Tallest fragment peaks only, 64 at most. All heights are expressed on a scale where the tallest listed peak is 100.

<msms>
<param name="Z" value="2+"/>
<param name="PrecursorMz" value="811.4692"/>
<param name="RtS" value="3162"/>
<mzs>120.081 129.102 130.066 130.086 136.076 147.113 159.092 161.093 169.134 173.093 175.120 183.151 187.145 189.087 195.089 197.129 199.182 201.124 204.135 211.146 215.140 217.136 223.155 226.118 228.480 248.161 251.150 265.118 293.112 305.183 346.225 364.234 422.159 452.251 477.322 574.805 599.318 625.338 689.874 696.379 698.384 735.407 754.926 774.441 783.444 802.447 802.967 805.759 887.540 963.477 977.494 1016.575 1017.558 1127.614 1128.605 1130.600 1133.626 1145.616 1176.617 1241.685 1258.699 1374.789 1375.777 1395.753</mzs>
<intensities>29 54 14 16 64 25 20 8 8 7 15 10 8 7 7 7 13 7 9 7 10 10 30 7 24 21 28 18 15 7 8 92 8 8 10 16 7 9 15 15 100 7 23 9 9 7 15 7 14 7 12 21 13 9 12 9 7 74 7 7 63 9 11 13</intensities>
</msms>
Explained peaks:
y1+ +K 147.11
y2+ +T 248.16
y6+ 774.44
y7+ +L 887.54
y8+ +E 1016.58
y9+ +E 1145.62
y10+ +I 1258.70
y11+ +H 1395.75
y11++ 698.38
y12++ +L 754.93
b3+ +LLH 364.23
b4+ +I 477.32
b6+ +EE 735.41
b9+ +LRE 1133.63
y1-H2O+ 129.10
y1-NH3+ 130.09
y9-H2O+ 1127.61
y10-NH3+ 1241.69
y11-NH3++ 689.87
b3-H2O+ 346.23
a2+ 199.18
internal-LH-CO 223.16
internal-LH 251.15
Ranked matches:
* LLHIEELRELQTK: 99%
Mods: none | Chemical formula: C72H124N20O22 | Monoisotopic mass: 1620.9199 Da | Precursor mass error: +2.4 ppm | Bond coverage: 10 of 12 | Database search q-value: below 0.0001 | Protein: RNA transcription, translation and transport factor protein (RTRAF, Q9Y224) | Protein positions: 206-218 | Organism: Homo sapiens | Neutral mass: 1620.924 Da | Stretches of unproven order: R8-E9, L10-Q11

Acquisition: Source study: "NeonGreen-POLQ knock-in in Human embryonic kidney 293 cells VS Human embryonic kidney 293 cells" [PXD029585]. The sample originates from Homo sapiens. Conditions of this sample: strain: HEK-293T; material: nuclear extract; extract: mNeonGreen-Trap immunoprecipitation. Digested with trypsin. MS2 spectra: HCD, acquired on Orbitrap Exploris 480.